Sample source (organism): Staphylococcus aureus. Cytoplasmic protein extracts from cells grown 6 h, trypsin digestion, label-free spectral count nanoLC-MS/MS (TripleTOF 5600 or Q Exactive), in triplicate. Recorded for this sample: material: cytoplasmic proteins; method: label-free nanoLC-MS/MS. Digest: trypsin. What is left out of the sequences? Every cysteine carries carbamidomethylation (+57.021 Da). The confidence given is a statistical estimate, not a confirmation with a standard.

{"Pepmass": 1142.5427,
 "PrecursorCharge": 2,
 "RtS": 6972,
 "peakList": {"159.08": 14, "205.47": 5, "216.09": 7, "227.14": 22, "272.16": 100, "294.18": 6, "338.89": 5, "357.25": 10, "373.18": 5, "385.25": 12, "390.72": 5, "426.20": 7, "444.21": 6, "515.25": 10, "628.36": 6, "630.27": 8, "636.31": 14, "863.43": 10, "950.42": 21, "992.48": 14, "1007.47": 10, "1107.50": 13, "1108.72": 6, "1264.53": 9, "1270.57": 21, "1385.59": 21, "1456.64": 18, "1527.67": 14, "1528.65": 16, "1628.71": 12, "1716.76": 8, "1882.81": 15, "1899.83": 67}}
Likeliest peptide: SALLPSSTAADYDENLNNNFK
Confidence: high
PTMs: none | Precursor mass error: +2.3 ppm | Explained intensity: 77% | Bonds covered: 13 of 20 | Neutral mass: 2283.071 Da | Stretches of unproven order: S1-A2, P5-S7, N15-L16, F20-K21
Marked peaks: 159.08: b2+; 272.16: b3+; 294.18: y2+; 357.25: a4+; 385.25: b4+; 444.21: internal PSSTA; 515.25: internal PSSTAA; 636.31: y5+; 863.43: y7+; 950.42: y17++; 992.48: y8+; 1107.50: y9+; 1270.57: y10+; 1385.59: y11+; 1456.64: y12+; 1527.67: y13+; 1628.71: y14+; 1882.81: y17-NH3+; 1899.83: y17+